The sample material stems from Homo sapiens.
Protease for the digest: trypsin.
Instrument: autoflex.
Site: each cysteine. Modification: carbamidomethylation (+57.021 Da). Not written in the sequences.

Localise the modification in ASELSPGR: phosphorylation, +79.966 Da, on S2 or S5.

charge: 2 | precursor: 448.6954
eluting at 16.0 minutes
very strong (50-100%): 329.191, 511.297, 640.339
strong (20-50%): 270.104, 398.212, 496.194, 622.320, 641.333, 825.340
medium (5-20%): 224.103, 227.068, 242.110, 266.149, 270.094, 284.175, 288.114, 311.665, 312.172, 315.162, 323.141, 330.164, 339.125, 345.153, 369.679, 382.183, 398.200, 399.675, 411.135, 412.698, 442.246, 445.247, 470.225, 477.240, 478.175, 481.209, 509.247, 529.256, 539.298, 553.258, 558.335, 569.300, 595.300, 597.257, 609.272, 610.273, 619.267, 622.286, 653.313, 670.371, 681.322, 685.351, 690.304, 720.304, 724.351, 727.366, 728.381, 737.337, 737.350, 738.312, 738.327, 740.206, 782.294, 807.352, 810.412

Answer: S5 (ASELS(+79.97)PGR). b3 at 288.114, y4 at 496.194 and y6 at 738.312 can be explained by S5 but not by S2.

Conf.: high
Ions assigned: 270.104 is b3-H2O; 288.114 is b3; 329.191 is y3; 330.164 is int(SEL); 398.212 is y4-H3PO4; 470.225 is b5-H3PO4; 478.175 is y4-H2O; 496.194 is y4; 511.297 is y5-H3PO4; 609.272 is y5; 640.339 is y6-H3PO4; 720.304 is y6-H2O; 727.366 is y7-H3PO4; 738.312 is y6; 825.340 is y7